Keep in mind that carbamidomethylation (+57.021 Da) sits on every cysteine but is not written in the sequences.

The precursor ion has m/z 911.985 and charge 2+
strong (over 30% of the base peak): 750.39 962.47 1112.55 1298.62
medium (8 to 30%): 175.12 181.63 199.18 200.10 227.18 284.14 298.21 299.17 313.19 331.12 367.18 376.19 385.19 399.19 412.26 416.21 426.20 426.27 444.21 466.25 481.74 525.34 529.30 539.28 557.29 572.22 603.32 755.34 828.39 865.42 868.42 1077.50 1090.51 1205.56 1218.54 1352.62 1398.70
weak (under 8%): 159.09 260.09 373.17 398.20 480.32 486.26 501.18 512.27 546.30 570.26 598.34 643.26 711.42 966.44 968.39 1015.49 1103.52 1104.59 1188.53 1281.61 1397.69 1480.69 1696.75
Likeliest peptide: ILAQVWPFLGQYMEK
ID confidence: very high, 99%
PTMs: none
Molecular formula: C88H131N19O21S
Explained intensity: 35%
Bonds covered: 9 of 14
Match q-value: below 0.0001
Annotated peaks: immonium W at 159.09, a2 at 199.18, b2 at 227.18, b3 at 298.21, int(AQV) at 299.17, int(LAQ) at 313.19, int(LAQV) at 412.26, y7-NH3++ at 426.20, b4 at 426.27, b5 at 525.34, y4 at 570.26, b6 at 711.42, y6 at 755.34, y7 at 868.42, y8 at 1015.49, y9 at 1112.55, y10-NH3 at 1281.61, y10 at 1298.62, y11 at 1397.69, y11 isotope at 1398.70
Likely interfering peptide: ASGDLIPWTVSEQFQDPDFGGLSGGR/3 at m/z 912.77, with y1 at 175.12, b4 at 331.12, y4 at 376.19, b5 at 444.21, y6 at 546.30, b6 at 557.29, y7 at 603.32, y8 at 750.39, y9 at 865.42, y10 at 962.47, y11 at 1077.50, y12 at 1205.56, y13 at 1352.62, y14 at 1480.69, y16 at 1696.75

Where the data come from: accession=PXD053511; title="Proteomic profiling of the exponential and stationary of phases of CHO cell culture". Derived from Cricetulus griseus. Proteolysis: trypsin. Instrument = Orbitrap Eclipse; fragmentation = HCD.